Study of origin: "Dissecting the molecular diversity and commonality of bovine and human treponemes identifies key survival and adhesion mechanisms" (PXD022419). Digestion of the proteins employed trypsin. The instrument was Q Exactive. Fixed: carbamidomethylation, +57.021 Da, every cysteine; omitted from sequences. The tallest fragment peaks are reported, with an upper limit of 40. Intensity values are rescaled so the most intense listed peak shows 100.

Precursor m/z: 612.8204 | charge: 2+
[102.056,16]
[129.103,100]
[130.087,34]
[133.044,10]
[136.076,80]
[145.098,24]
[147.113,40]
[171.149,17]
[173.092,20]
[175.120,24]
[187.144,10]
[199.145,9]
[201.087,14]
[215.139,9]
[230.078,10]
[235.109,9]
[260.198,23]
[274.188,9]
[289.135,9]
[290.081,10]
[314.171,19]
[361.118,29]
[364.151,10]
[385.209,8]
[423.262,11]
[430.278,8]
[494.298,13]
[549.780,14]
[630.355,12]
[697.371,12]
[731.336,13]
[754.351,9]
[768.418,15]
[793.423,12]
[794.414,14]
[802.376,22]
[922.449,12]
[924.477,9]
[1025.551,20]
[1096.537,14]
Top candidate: KCEALEAYLK, near certain
Chemical formula: C54H89N13O17S
Precursor error: +3.5 ppm
Intensity explained: 60%
Neutral mass: 1223.626 Da
Fragment ions: 147.113 [y1] | 260.198 [y2] | 423.262 [y3] | 494.298 [y4] | 1096.537 [y9] | 289.135 [b2] | 731.336 [b6] | 802.376 [b7] | 129.103 [y1-H2O] | 130.087 [y1-NH3] | 314.171 [internal EAL] | 361.118 [internal CEA] | 364.151 [internal EAY] | 385.209 [internal ALEA] | 102.056 [E immonium] | 133.044 [C(cam) immonium] | 136.076 [Y immonium]